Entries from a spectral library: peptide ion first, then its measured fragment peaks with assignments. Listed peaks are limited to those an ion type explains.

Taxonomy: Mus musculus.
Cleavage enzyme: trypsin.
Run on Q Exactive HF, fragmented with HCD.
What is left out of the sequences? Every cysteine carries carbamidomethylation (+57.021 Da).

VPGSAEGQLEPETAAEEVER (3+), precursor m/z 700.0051
  175.119: 33% y1
  310.140: 23% internal PET-18
  328.152: 18% internal PET
  442.194: 15% internal PGSAE
  532.273: 26% y4
  556.767: 30% y10-18^2+
  565.773: 27% y10^2+
  566.273: 28% y10^2+ isotope
  661.319: 30% y5
  726.343: 71% b8
  732.354: 61% y6
  803.389: 44% y7
  839.429: 34% b9
  904.443: 67% y8
  968.474: 65% b10
  1033.480: 15% y9
  1130.533: 100% y10
Assignment confidence: secure

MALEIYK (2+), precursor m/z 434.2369
  147.113: 37% y1
  157.134: 15% internal AL-28
  175.090: 93% a2
  185.129: 21% internal AL
  203.085: 46% b2
  215.140: 12% internal LE-28
  243.134: 48% internal LE
  249.160: 9% internal IY-28
  277.156: 6% internal IY
  292.166: 12% y2-18
  310.177: 97% y2
  314.171: 48% internal ALE
  316.169: 5% b3
  356.219: 21% internal LEI
  423.261: 45% y3
  427.255: 18% internal ALEI
  445.215: 4% b4
  534.295: 14% y4-18
  552.303: 34% y4
  647.380: 4% y5-18
  665.388: 82% y5
  736.425: 100% y6
Assignment confidence: secure

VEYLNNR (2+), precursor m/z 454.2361
  158.093: 2% y1-17
  175.119: 6% y1
  201.124: 49% a2
  229.119: 27% b2
  249.160: 7% internal YL-28
  272.135: 4% y2-17
  277.155: 2% internal YL
  289.162: 3% y2
  340.181: 1% y5^2+
  386.179: 7% y3-17
  391.197: 1% internal YLN
  392.182: 2% b3
  403.205: 23% y3
  499.263: 2% y4-17
  516.290: 27% y4
  662.327: 5% y5-17
  679.353: 100% y5
  790.384: 6% y6-18
  808.396: 29% y6
Assignment confidence: secure

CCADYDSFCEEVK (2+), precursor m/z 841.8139
  147.113: 45% y1
  246.182: 16% y2
  293.073: 27% a2
  321.069: 100% b2
  347.102: 19% internal CAD
  392.105: 49% b3
  419.122: 36% internal CEE
  504.270: 17% y4
  507.133: 49% b4
  664.299: 43% y5
  811.367: 21% y6
  898.399: 64% y7
  1013.423: 64% y8
  1176.486: 62% y9
  1291.517: 61% y10
  1362.546: 87% y11
Assignment confidence: secure

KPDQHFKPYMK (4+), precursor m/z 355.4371
  147.113: 49% y1
  260.143: 9% y2-18
  261.124: 47% y2-17
  269.639: 14% y4^2+
  278.154: 54% y2
  317.502: 8% y7^3+
  323.173: 8% b3-18
  324.157: 20% b3-17
  341.147: 22% internal PDQ
  341.182: 15% b3
  377.188: 11% b6^2+
  381.152: 17% internal DQH
  392.164: 17% internal PYM
  413.229: 7% internal HFK
  430.882: 27% y10^3+
  431.217: 31% y10^3+ isotope
  441.217: 28% y3
  452.214: 8% b4-17
  475.750: 23% y7^2+
  478.205: 22% internal PDQH
  520.262: 9% y4-18
  528.220: 14% internal DQHF
  531.269: 17% y8-17^2+
  538.270: 100% y4
  597.290: 36% y9^2+
  625.274: 16% internal PDQHF
  666.365: 16% y5
  753.368: 9% b6
  813.431: 14% y6
Assignment confidence: secure

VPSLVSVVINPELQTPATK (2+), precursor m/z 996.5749
  167.082: 7% internal PS-18
  169.134: 10% a2
  185.093: 10% internal PS
  197.129: 9% b2
  213.161: 6% internal LV
  227.103: 7% internal PE
  248.161: 11% y2
  266.150: 8% b3-18
  270.145: 7% internal TPA
  280.166: 19% internal PSL-18
  284.161: 17% b3
  286.177: 5% internal VSV
  298.176: 41% internal PSL
  369.249: 38% a4
  379.234: 18% b4-18
  385.245: 6% internal VSVV
  397.244: 100% b4
  416.250: 58% y4
  454.230: 7% internal INPE
  468.246: 7% internal PELQ
  468.318: 27% a5
  478.301: 8% b5-18
  484.279: 8% internal PSLVS
  496.313: 30% b5
  517.300: 25% y5
  565.335: 46% b6-18
  569.295: 8% internal PELQT
  583.345: 31% b6
  645.357: 12% y6
  654.419: 11% a7
  664.401: 30% b7-18
  682.414: 35% b7
  758.441: 17% y7
  763.472: 10% b8-18
  781.484: 18% b8
  894.568: 9% b9
  966.528: 5% y9-18
  984.536: 96% y9
  1008.610: 6% b10
  1080.576: 6% y10-18
  1098.581: 66% y10
  1211.663: 71% y11
  1310.730: 88% y12
  1409.797: 27% y13
  1496.833: 68% y14
  1595.906: 25% y15
  1796.016: 8% y17
Assignment confidence: secure